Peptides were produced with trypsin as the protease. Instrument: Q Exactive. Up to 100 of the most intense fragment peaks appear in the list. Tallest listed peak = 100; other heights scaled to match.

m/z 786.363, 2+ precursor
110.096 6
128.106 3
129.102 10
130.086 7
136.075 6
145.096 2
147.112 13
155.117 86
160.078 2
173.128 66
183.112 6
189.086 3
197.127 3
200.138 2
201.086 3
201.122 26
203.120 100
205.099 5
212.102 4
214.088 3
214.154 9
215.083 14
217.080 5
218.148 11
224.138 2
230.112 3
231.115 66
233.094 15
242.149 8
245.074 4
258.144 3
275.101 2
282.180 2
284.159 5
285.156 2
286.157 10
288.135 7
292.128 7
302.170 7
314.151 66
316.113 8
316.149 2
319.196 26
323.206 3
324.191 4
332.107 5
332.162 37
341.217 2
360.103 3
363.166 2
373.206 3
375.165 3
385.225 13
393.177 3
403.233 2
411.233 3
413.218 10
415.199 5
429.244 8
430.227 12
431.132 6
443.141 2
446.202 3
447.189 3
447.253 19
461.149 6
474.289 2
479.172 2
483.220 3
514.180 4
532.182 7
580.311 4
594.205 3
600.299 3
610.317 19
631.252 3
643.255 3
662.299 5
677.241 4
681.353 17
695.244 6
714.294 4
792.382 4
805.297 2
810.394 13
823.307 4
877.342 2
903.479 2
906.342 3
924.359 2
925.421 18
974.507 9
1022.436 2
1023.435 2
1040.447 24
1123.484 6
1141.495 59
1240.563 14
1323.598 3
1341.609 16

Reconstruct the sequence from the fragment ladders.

The 2+ precursor ion, m/z 786.363, has neutral mass 1570.711 Da.

The y-ion series, read from the C-terminus, with a start of 19.018 (water plus a proton):
y1 147.112: +128.094 = K
y2 218.148: +71.036 = A
y3 319.196: +101.048 = T
y4 447.253: +128.057 = Q
y5 610.317: +163.064 = Y
y6 681.353: +71.036 = A
y7 810.394: +129.041 = E
y8 925.421: +115.027 = D
y9 1040.447: +115.026 = D
y10 1141.495: +101.048 = T
y11 1240.563: +99.068 = V
y12 1341.609: +101.046 = T
Last y ion to MH+: 230.11 = a gap that may be E + T, or M + V (this step gives no order)

b series | from N-terminus | start H+ (1.007):
b2 231.115: +230.108 = a gap that may be E + T, or M + V (this step gives no order)
b3 332.162: +101.047 = T

These singly charged ions give only part of the sequence: [gap 230.108]TVTDDEAYQTAK.

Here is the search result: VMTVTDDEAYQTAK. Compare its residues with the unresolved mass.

230.108 Da is VM, whose residues add up to 230.109.
Whole peptide: calculated 1570.718 Da, measured 1570.711.

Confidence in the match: 99%
Fragment ions: 147.112 y1 | 218.148 y2 | 319.196 y3 | 447.253 y4 | 610.317 y5 | 681.353 y6 | 810.394 y7 | 925.421 y8 | 1040.447 y9 | 1141.495 y10 | 1240.563 y11 | 1341.609 y12 | 231.115 b2 | 332.162 b3 | 129.102 y1-H2O | 130.086 y1-NH3 | 200.138 y2-H2O | 201.122 y2-NH3 | 302.170 y3-NH3 | 429.244 y4-H2O | 430.227 y4-NH3 | 792.382 y7-H2O | 1022.436 y9-H2O | 1123.484 y10-H2O | 1323.598 y12-H2O | 662.299 y12-H2O++ | 314.151 b3-H2O | 413.218 b4-H2O | 203.120 a2 | 189.086 internal TD-CO | 201.086 internal EA | 205.099 internal MT-CO | 212.102 internal QT-H2O | 215.083 internal MT-H2O | 217.080 internal TD | 230.112 internal QT | 233.094 internal MT | 245.074 internal DE | 292.128 internal YQ | 316.113 internal DEA | 316.149 internal VTD | 332.107 internal TDD | 360.103 internal DDE | 363.166 internal AYQ | 375.165 internal YQT-H2O | 393.177 internal YQT | 461.149 internal TDDE | 479.172 internal DEAY | 136.075 immonium Y | 1023.435 y9-H2O iso1